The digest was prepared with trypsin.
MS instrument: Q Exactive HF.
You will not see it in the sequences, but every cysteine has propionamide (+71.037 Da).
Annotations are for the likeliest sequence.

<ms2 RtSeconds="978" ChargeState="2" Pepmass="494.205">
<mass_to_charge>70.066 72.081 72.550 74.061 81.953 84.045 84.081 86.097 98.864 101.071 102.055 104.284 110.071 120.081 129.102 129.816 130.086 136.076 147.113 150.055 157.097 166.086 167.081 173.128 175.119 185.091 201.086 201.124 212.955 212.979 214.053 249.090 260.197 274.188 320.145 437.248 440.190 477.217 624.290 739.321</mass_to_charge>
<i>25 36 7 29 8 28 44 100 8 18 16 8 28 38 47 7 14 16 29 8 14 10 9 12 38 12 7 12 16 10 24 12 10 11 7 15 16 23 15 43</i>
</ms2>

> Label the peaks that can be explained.
74.061 a1, 84.045 Imm-Q-NH3, 101.071 Imm-Q, 120.081 Imm-F, 175.119 y1, 185.091 b2-CH4SO, 249.090 b2, 624.290 y4, 739.321 y5

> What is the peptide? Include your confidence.
1. TM[Oxidation]DFCQR [0.99]

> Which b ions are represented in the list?
b2.

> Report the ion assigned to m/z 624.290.
The peak at m/z 624.290 is the ion y4, which here means the last 4 residues (FCQR), charge 1+.

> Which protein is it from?
Cadherin-1 (CDH1, Q6R8F2), residues 599 to 605.